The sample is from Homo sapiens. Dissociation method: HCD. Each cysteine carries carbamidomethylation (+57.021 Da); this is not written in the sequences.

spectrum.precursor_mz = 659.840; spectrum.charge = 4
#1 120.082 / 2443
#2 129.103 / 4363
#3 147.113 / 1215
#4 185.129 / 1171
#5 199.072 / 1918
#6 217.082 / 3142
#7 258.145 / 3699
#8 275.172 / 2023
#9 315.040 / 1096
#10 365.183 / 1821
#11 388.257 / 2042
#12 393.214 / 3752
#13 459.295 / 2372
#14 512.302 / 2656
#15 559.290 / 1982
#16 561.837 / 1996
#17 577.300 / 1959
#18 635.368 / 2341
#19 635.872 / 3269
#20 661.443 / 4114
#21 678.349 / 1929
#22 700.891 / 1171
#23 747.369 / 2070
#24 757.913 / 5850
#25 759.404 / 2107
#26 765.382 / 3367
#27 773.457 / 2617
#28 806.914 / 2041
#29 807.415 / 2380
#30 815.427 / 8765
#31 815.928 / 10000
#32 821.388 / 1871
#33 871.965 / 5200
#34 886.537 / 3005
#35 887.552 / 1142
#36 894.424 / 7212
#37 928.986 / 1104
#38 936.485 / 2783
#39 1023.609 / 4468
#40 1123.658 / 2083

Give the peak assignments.
147.11 (y(1) +K), 275.17 (y(2) +Q), 388.26 (y(3) +I), 459.30 (y(4) +A), 773.46 (y(7) +TNV), 886.54 (y(8) +L), 512.30 (y(9)++ +H), 561.84 (y(10)++ +V), 635.37 (y(11)++ +F), 700.89 (y(12)++ +M), 757.91 (y(13)++ +N), 815.43 (y(14)++ +D), 871.97 (y(15)++ +L), 936.49 (y(16)++ +E), 393.21 (b(3) +KYT), 577.30 (b(5) +PS), 678.35 (b(6) +T), 765.38 (b(7) +S), 894.42 (b(8) +E), 129.10 (y(1)-H2O), 258.15 (y(2)-NH3), 806.91 (y(14)-NH3++), 559.29 (b(5)-H2O), 747.37 (b(7)-H2O), 185.13 (int(AI)), 199.07 (int(SE-H2O)), 217.08 (int(SE)), 120.08 (immonium F), 635.87 (y(11)++ isotope), 807.42 (y(14)-NH3++ isotope), 815.93 (y(14)++ isotope)

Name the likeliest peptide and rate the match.
KYTPSTSELDNMFVHLTNVAIQK, high

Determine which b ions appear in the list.
b3, b5, b6, b7 and b8.